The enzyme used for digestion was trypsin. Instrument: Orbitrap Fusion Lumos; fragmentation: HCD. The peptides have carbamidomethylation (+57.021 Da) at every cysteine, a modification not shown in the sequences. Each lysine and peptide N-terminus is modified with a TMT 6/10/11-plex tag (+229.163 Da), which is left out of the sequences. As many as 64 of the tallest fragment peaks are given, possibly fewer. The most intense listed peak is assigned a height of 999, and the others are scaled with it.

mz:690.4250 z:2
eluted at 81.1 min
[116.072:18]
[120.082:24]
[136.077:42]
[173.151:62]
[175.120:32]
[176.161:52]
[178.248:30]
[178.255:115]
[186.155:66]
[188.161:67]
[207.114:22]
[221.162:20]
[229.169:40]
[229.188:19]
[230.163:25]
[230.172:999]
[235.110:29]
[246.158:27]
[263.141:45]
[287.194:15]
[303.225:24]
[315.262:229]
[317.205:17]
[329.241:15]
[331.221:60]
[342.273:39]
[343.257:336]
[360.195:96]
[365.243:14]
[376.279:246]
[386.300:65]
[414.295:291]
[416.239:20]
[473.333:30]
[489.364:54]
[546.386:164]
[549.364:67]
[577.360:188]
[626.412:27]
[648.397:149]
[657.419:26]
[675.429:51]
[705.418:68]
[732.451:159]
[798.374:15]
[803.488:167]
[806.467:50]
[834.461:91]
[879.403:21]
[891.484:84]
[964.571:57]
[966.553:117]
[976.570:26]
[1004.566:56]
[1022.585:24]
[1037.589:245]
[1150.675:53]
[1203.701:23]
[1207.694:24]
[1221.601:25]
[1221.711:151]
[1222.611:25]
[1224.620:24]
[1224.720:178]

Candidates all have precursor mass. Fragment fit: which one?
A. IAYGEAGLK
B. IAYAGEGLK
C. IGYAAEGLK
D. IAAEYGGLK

(B)

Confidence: firm, 99%
Fragment matches:
136.077,immonium Y
207.114,int. AY-CO
230.172,whole tag
235.110,int. AY
315.262,a1
343.257,b1
376.279,y1
386.300,a2
414.295,b2
489.364,y2
546.386,y3
549.364,a3
577.360,b3
648.397,b4
657.419,y4-H2O
675.429,y4
705.418,b5
732.451,y5
803.488,y6
806.467,a6
834.461,b6
891.484,b7
966.553,y7
976.570,a8
1004.566,b8
1037.589,y8